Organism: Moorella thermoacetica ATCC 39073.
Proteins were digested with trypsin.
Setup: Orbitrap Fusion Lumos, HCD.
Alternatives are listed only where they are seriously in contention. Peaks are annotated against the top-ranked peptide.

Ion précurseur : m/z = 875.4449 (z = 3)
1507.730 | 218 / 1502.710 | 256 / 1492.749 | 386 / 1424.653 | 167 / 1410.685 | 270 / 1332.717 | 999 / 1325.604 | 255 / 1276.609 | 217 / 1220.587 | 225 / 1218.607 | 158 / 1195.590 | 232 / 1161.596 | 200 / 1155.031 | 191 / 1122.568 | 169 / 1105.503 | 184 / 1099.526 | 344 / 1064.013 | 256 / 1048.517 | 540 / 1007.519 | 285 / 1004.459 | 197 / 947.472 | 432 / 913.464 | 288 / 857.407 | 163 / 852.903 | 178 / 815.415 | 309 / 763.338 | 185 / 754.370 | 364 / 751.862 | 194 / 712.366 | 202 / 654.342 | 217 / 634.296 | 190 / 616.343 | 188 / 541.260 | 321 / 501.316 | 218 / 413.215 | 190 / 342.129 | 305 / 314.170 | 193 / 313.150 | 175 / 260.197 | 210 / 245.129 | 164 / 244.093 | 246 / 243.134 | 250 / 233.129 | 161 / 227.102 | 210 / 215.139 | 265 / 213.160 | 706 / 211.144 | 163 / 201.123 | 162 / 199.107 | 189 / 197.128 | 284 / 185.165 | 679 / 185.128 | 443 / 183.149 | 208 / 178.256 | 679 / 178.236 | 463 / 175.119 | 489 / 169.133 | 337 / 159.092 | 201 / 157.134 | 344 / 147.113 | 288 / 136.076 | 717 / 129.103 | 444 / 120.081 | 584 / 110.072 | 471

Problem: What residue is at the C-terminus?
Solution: Arginine, R.

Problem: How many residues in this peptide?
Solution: The peptide is 23 residues long.

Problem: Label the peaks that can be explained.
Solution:
| m/z | ion |
|---|---|
| 110.07 | H immonium |
| 136.08 | Y immonium |
| 157.13 | a2 |
| 175.12 | y1 |
| 185.13 | b2 |
| 314.17 | int ALE |
| 342.13 | int EDP |
| 501.32 | y4 |
| 616.34 | y5 |
| 751.86 | b14^2 |
| 815.42 | y13^2 |
| 913.46 | y15^2 |
| 1064.01 | y18^2 |
| 1099.53 | y19^2 |
| 1122.57 | y9 |
| 1155.03 | y20-H2O^2 |
| 1220.59 | y21^2 |
| 1332.72 | y11 |
| 1492.75 | y12 |
| 1502.71 | b14 |

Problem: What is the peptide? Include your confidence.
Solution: LALEAGEDPVHC[Carbamidomethyl]PLEYTLDVINR [90%]